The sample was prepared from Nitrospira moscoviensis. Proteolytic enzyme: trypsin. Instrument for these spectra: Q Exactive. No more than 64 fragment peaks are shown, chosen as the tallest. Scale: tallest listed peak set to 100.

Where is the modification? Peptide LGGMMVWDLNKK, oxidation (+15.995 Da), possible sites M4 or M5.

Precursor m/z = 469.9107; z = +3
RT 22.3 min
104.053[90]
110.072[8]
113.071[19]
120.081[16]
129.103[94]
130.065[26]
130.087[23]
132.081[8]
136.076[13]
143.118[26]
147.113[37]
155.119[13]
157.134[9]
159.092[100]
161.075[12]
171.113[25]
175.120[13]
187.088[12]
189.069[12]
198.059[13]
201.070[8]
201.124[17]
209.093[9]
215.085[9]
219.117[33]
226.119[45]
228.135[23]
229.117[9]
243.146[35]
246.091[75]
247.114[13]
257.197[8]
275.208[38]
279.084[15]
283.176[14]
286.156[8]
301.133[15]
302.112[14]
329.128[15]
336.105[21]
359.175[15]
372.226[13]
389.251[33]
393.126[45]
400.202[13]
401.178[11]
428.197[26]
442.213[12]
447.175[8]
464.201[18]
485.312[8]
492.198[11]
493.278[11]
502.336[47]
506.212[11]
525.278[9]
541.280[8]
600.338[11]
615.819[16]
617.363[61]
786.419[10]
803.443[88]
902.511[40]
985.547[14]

M5 fits b4 at 359.175 and y8^2 at 525.278; the alternative, M4, fails to. The site is M5, and the peptide is written LGGMM[Oxidation]VWDLNKK.

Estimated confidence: 98%
Ions assigned: W immonium (159.092), y1-H2O (129.103), M immonium (104.053), y6 (803.443), internal-GGM (246.091), y5 (617.363), y4 (502.336), internal-GGMM[Oxidation] (393.126), y7 (902.511), y2 (275.208), y1 (147.113), internal-NK (243.146), y3 (389.251), a2 (143.118), b2 (171.113), y1-NH3 (130.087), b3 (228.135), internal-GMM[Oxidation] (336.105), internal-DL-CO (201.124), internal-MM[Oxidation] (279.084), b4 (359.175), y8-CH4SO (985.547), internal-WD (302.112), y3-NH3 (372.226), internal-GM (189.069), b5-CH4SO (442.213), internal-GM-CO (161.075), y5-NH3 (600.338), b5 (506.212), y8-CH4SO^2 (493.278), y6-NH3 (786.419), internal-DL (229.117), y8^2 (525.278), y2-H2O (257.197), b6-CH4SO (541.280), y4-NH3 (485.312), internal-VW (286.156)